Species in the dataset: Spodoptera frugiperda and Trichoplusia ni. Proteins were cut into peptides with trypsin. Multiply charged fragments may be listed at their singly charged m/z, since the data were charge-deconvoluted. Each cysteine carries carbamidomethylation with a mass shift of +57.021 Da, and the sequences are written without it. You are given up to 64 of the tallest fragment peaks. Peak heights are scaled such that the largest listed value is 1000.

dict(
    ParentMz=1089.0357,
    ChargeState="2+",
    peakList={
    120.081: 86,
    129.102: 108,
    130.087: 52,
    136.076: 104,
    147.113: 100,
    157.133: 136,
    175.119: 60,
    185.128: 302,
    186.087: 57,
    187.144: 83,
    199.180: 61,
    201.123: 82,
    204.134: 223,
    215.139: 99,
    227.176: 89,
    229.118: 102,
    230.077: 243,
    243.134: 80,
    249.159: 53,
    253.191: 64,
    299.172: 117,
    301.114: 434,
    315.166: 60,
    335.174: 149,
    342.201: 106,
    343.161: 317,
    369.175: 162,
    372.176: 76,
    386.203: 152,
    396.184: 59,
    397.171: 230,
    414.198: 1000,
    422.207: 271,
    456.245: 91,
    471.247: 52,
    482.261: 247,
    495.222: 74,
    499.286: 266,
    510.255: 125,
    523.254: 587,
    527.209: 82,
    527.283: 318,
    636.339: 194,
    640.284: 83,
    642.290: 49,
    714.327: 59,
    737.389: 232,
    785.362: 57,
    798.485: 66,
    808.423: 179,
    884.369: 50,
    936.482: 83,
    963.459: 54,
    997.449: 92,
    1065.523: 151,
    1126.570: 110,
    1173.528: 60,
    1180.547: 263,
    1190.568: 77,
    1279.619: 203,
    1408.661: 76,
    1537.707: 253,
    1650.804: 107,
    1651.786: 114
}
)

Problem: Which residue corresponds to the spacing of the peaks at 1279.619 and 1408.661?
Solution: The peaks are 129.042 apart, matching glutamate (E) with residue mass 129.043.

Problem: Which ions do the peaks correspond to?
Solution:
  147.113 y1 +K
  204.134 y2 +G
  335.174 y3 +M
  422.207 y4 +S
  523.254 y5 +T
  636.339 y6 +I
  737.389 y7 +T
  808.423 y8 +A
  936.482 y9 +Q
  1065.523 y10 +E
  1180.547 y11 +D
  1279.619 y12 +V
  1408.661 y13 +E
  1537.707 y14 +E
  185.128 b2 +IA
  299.172 b3 +N
  414.198 b4 +D
  527.283 b5 +I
  129.102 y1-18
  130.087 y1-17
  396.184 b4-18
  397.171 b4-17
  510.255 b5-17
  157.133 a2
  386.203 a4
  499.286 a5
  186.087 internal-AN
  187.144 internal-TI-28
  199.180 internal-II-28
  201.123 internal-DI-28
  215.139 internal-TI
  227.176 internal-II
  229.118 internal-DI
  230.077 internal-ND
  243.134 internal-IE
  301.114 internal-AND
  342.201 internal-DII
  343.161 internal-NDI
  372.176 internal-IEE
  456.245 internal-NDII
  471.247 internal-DIIE

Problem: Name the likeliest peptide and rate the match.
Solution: IANDIIEEVDEQATITSMGK
Estimated probability: 99%

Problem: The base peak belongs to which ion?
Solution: m/z 414.198 is b4: the first 4 residues (IAND), charge 1+.

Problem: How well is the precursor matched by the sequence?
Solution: Compared with the calculated m/z (1089.0357), the error amounts to 0.0 ppm.

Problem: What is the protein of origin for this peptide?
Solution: Bestrophin homolog (LOC118263926, A0A2H1V5Z8, Spodoptera frugiperda), residues 523 to 542; it is shared, with other genes numbering 1.